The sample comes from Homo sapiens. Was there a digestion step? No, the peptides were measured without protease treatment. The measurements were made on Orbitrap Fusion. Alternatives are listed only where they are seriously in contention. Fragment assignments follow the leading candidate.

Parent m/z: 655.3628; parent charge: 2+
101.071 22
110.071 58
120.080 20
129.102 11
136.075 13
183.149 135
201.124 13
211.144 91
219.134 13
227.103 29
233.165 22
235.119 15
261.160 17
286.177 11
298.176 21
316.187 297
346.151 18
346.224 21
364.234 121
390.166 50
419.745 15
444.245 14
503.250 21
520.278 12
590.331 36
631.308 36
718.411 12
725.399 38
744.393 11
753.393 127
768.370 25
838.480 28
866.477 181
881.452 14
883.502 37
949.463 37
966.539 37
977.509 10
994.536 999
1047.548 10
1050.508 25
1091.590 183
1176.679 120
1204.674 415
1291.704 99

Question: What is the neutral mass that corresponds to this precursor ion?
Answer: Taking the proton mass 1.00728 off the m/z and then multiplying by 2 gives 1308.711 Da.

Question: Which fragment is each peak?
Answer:
101.071  immonium Q
110.071  immonium H
136.075  immonium Y
183.149  internal PL-CO
201.124  y2-H2O
211.144  internal PL
219.134  y2
227.103  internal PE
235.119  internal HP
298.176  y3-H2O
316.187  y3
346.224  b3-H2O
364.234  b3
390.166  internal PEY
444.245  y4
503.250  internal PEYL
590.331  b5
631.308  internal PEYLQ
725.399  a6
753.393  b6
838.480  a7
866.477  b7
966.539  a8
977.509  b8-NH3
994.536  b8
1091.590  b9
1176.679  a10
1204.674  b10

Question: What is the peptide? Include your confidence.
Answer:
1. LLHPEYLQPLS, 0.99

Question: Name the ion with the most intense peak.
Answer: Identity of m/z 994.536: b8 - the first 8 residues (LLHPEYLQ), charge 1+.

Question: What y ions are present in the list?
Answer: y2, y3 and y4.